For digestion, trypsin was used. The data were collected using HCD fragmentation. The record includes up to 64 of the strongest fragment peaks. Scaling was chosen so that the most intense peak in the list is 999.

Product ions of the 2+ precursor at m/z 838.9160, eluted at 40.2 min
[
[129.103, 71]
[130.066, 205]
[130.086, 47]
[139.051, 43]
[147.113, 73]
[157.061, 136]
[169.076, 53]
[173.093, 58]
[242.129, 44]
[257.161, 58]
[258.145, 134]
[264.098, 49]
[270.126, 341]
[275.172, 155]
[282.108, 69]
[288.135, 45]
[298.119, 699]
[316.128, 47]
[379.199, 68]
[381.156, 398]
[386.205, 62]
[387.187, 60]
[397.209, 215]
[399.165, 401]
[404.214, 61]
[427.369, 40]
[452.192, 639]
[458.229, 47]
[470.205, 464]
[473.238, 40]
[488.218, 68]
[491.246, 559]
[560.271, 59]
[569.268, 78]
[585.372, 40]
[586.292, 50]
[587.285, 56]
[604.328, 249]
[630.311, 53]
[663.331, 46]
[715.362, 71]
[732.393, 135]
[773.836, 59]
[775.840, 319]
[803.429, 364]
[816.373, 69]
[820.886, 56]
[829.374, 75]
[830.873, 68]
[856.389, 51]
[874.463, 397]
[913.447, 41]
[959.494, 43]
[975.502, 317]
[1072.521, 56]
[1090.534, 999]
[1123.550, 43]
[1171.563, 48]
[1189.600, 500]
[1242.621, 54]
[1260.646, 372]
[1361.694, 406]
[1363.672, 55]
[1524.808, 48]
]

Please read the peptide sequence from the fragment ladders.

From precursor m/z 838.9160 and charge 2+, the neutral mass comes to 1675.817 Da.

Start at 19.018 (water plus a proton) and follow the y series from the C-terminus:
y1 147.113: +128.095 = K
y2 275.172: +128.059 = Q
y3 404.214: +129.042 = E
y4 491.246: +87.032 = S
y5 604.328: +113.082 = L/I
y6 732.393: +128.065 = Q
y7 803.429: +71.036 = A
y8 874.463: +71.034 = A
y9 975.502: +101.039 = T
y10 1090.534: +115.032 = D
y11 1189.600: +99.066 = V
y12 1260.646: +71.046 = A
y13 1361.694: +101.048 = T
How far from the last y ion to MH+? 315.13 = possibly E + W (order not shown)

From the N-terminus, the b series, with one proton (1.007) as its origin:
b2 316.128: +315.121 = possibly E + W (order not shown)
b4 488.218: +172.090 = possibly A + T (order not shown)
b5 587.285: +99.067 = V

What the steps support is {315.121}TAVDTAAQLSEQK; they leave the rest open. L = Leu or Ile.

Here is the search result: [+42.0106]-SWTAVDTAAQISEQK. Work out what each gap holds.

315.121 Da is [+42.0106]-SW, whose residues add up to 315.122.
The peptide's calculated mass is 1675.805 Da.

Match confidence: 99%
Interpreted peaks: [(147.113, "y1 +K"), (275.172, "y2 +Q"), (404.214, "y3 +E"), (491.246, "y4 +S"), (604.328, "y5 +I"), (732.393, "y6 +Q"), (803.429, "y7 +A"), (874.463, "y8 +A"), (975.502, "y9 +T"), (1090.534, "y10 +D"), (1189.600, "y11 +V"), (1260.646, "y12 +A"), (1361.694, "y13 +T"), (316.128, "b2 +[+42.0106]-SW"), (488.218, "b4 +TA"), (587.285, "b5 +V"), (129.103, "y1-H2O"), (130.086, "y1-NH3"), (257.161, "y2-H2O"), (258.145, "y2-NH3"), (386.205, "y3-H2O"), (387.187, "y3-NH3"), (473.238, "y4-H2O"), (715.362, "y6-NH3"), (1072.521, "y10-H2O"), (586.292, "y11-H2O^2"), (1242.621, "y12-H2O"), (298.119, "b2-H2O"), (399.165, "b3-H2O"), (470.205, "b4-H2O"), (569.268, "b5-H2O"), (856.389, "b8-H2O"), (288.135, "a2"), (173.093, "internal TA")]